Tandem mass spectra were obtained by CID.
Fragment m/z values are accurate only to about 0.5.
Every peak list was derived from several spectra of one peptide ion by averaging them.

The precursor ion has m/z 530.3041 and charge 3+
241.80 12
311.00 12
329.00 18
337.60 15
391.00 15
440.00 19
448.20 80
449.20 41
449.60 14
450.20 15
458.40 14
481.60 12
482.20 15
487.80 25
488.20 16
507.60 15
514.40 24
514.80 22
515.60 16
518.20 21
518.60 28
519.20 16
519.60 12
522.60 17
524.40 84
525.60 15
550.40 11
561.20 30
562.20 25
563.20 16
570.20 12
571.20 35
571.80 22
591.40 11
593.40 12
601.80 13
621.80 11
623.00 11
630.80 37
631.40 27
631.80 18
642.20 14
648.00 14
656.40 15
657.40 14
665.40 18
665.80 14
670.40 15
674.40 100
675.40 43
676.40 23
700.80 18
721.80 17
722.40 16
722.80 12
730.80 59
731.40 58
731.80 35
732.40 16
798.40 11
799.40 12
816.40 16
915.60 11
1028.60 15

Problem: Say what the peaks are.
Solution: 391.00 y3; 448.20 y4; 561.20 y5; 630.80 y12²⁺; 730.80 y14²⁺; 329.00 b4; 816.40 b9; 458.40 b10²⁺; 1028.60 b11; 514.80 b11²⁺; 571.20 b12²⁺; 311.00 b4-H2O; 656.40 b14²⁺ or y6-H2O; 674.40 y6 or y13²⁺; 721.80 b15²⁺ or y14-H2O²⁺; 524.40 precursor-H2O³⁺

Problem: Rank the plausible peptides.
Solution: GALSGSLETVILGLMK, probability 0.99

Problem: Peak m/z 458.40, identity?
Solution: Peak m/z 458.40 -> b10²⁺: the first 10 residues (GALSGSLETV), charge 2+.

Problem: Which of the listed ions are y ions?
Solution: y3, y4, y5, y12 and y14.

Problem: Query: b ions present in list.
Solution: b4, b9, b10, b11 and b12.